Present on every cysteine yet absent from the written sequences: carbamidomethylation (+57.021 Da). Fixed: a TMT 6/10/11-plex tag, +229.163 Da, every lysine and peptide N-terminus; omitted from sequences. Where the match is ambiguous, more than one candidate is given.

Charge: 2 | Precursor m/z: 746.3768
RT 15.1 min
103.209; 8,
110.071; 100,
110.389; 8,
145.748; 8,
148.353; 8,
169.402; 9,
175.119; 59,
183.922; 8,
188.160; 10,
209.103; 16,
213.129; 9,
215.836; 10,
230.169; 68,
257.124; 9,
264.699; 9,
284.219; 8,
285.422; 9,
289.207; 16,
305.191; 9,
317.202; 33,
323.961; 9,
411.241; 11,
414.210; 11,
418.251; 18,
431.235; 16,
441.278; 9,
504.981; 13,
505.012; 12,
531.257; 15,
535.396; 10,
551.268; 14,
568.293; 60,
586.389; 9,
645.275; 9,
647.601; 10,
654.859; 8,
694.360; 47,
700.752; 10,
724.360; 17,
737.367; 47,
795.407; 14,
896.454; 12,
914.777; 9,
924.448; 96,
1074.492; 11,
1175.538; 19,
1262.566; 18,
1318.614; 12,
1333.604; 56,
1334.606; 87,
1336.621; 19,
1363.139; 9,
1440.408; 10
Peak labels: 110.071 immonium H, 175.119 y1, 209.103 internal-HA, 230.169 cleaved tag, 257.124 internal-AGQ, 289.207 a1, 317.202 b1, 414.210 y4-17, 418.251 b2, 431.235 y4, 531.257 b7^2, 551.268 y5-17, 568.293 y5, 694.360 b4, 737.367 parent-18^2, 795.407 b5, 896.454 a6, 924.448 b6, 1074.492 y9, 1175.538 y10
Best candidate: STFETEHAGQR (prob. 0.99)
Modifications: only the fixed ones
Formula: C60[13C]4H99N18[15N]O22
Monoisotopic mass: 1490.7317 Da
Backbone bonds with an ion: 7 of 10
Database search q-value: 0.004
Species: Homo sapiens
Precursor neutral mass: 1490.739 Da
Stretches of unproven order: F3-E4, A8-Q10

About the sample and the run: Organism: Homo sapiens. The study asks what the histone methyltransferase KMT9 does in lung cancer cells. A549 lung adenocarcinoma cells were transfected with control siRNA or siRNA against KMT9alpha (4 replicates each), and proteomes were compared by TMT multiplexing alongside RNA-Seq and functional assays. Proteins were cut into peptides with trypsin. These are HCD spectra acquired on Q Exactive.